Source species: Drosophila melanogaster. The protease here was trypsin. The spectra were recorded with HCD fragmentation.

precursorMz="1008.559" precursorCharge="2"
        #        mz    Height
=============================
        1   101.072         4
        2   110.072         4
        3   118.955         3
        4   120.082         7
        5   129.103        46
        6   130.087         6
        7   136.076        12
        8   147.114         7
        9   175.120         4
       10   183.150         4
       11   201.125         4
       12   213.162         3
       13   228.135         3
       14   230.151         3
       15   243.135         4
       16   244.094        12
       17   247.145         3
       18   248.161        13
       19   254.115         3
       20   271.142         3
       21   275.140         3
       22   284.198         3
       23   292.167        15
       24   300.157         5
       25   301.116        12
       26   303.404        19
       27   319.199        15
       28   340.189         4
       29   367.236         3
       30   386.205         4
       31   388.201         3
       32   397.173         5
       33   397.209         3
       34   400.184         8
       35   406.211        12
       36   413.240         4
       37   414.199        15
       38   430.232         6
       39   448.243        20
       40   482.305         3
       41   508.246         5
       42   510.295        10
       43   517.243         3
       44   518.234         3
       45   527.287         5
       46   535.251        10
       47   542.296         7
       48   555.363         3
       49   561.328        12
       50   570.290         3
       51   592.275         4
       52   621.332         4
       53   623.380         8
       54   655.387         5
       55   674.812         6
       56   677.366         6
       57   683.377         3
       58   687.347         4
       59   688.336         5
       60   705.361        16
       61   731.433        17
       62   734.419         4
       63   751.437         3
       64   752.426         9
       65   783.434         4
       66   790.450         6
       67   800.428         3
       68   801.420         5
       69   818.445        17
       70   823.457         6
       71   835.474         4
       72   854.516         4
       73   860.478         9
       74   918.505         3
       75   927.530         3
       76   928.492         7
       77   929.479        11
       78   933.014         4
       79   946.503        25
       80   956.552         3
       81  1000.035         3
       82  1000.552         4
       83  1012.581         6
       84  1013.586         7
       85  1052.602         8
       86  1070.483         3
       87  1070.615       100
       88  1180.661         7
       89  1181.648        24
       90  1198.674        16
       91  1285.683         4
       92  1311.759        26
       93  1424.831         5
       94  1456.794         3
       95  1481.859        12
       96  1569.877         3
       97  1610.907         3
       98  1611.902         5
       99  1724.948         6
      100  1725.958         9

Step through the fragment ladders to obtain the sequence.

Precursor record: m/z 1008.559 | charge 2+ | neutral mass 2015.103 Da.

Take water plus a proton (19.018) as the start and read the y series from the C-terminus:
y1 147.114: +128.096 = K
y2 248.161: +101.047 = T
y3 319.199: +71.038 = A
y4 448.243: +129.044 = E
y5 561.328: +113.085 = L/I
y7 731.433: +170.105 = a gap (could be A + V, or G + L/I, in either order)
y8 860.478: +129.045 = E
y10 1070.615: +210.137 = a gap (could be L/I + P, in either order)
y11 1198.674: +128.059 = Q
y12 1311.759: +113.085 = L/I
y13 1424.831: +113.072 = L/I
y14 1481.859: +57.028 = G
y15 1610.907: +129.048 = E
y16 1724.948: +114.041 = N
Intact peptide (MH+) less the final y ion: 291.16 = a gap (could be K + Y, in either order)

We read the b series from the N-terminus, starting from a proton (1.007):
b2 292.167: +291.160 = a gap (could be K + Y, in either order)
b3 406.211: +114.044 = N
b4 535.251: +129.040 = E
b5 592.275: +57.024 = G
b6 705.361: +113.086 = L/I
b7 818.445: +113.084 = L/I
b8 946.503: +128.058 = Q
b? 1285.683: +339.180 = residues left unassigned

Result: {291.160}NEGLLQ{210.137}E{170.105}LEATK, incomplete where a mass is shown. Any L could be I.

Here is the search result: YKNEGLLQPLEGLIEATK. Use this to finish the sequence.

YK accounts for the 291.160 gap (calc. 291.158).
PL accounts for the 210.137 gap (calc. 210.137).
GL accounts for the 170.105 gap (calc. 170.106).
Calculated mass 2015.094 Da; observed 2015.103 Da.

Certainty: 0.99
Annotation: 147.114 y1 +K | 248.161 y2 +T | 319.199 y3 +A | 448.243 y4 +E | 561.328 y5 +I | 731.433 y7 +GL | 860.478 y8 +E | 1070.615 y10 +PL | 1198.674 y11 +Q | 1311.759 y12 +L | 1424.831 y13 +L | 1481.859 y14 +G | 1610.907 y15 +E | 1724.948 y16 +N | 292.167 b2 +YK | 406.211 b3 +N | 535.251 b4 +E | 592.275 b5 +G | 705.361 b6 +L | 818.445 b7 +L | 946.503 b8 +Q | 1285.683 b11 +PLE | 129.103 y1-H2O | 130.087 y1-NH3 | 230.151 y2-H2O | 430.232 y4-H2O | 1052.602 y10-H2O | 1180.661 y11-H2O | 1181.648 y11-NH3 | 918.505 y17-NH3²⁺ | 275.140 b2-NH3 | 388.201 b3-H2O | 517.243 b4-H2O | 687.347 b6-H2O | 688.336 b6-NH3 | 800.428 b7-H2O | 801.420 b7-NH3 | 928.492 b8-H2O | 929.479 b8-NH3 | 677.366 a6 | 790.450 a7 | 243.135 int LE | 244.094 int NE | 284.198 int GLL | 300.157 int EGL | 301.116 int NEG | 340.189 int PLE | 397.209 int PLEG | 413.240 int EGLL | 414.199 int NEGL | 510.295 int PLEGL | 623.380 int PLEGLI | 101.072 immonium Q | 136.076 immonium Y | 1611.902 y15+i | 1725.958 y16+i